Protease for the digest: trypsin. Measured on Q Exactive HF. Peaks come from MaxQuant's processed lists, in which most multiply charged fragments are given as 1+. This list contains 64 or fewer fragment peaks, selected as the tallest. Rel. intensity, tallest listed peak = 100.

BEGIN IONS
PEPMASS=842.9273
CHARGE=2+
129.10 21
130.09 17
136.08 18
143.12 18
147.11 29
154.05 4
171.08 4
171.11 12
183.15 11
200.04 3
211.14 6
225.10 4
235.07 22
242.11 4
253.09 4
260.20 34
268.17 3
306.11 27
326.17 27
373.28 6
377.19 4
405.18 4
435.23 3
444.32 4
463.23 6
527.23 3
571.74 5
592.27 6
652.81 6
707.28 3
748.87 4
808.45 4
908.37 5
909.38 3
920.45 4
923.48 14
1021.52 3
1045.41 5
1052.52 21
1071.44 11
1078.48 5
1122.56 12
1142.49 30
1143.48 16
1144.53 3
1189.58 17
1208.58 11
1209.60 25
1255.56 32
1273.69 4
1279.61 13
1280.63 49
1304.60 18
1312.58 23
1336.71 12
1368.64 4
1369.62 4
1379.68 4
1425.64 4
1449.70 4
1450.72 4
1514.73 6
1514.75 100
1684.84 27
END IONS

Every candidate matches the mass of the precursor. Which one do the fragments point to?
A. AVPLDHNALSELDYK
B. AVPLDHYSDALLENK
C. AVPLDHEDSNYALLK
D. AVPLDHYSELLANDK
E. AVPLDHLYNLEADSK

Selected: C, AVPLDHEDSNYALLK. The counts of b and y ions that match are 8 for A, 8 for B, 16 for C, 8 for D and 9 for E.

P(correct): 0.99
Peak identities:
- y1, 147.11
- y2, 260.20
- y3, 373.28
- y4, 444.32
- y7, 808.45
- y8, 923.48
- y9, 1052.52
- y10, 1189.58
- y11, 1304.60
- y11^2+, 652.81
- y13, 1514.75
- b2, 171.11
- b3, 268.17
- b10, 1078.48
- b12, 1312.58
- b13, 1425.64
- y1-H2O, 129.10
- y1-NH3, 130.09
- y13-H2O^2+, 748.87
- a2, 143.12
- int PL-CO, 183.15
- int PL, 211.14
- int DH-CO, 225.10
- int DH, 253.09
- int PLD, 326.17
- int PLDH, 463.23
- int PLDHE, 592.27
- Y immonium, 136.08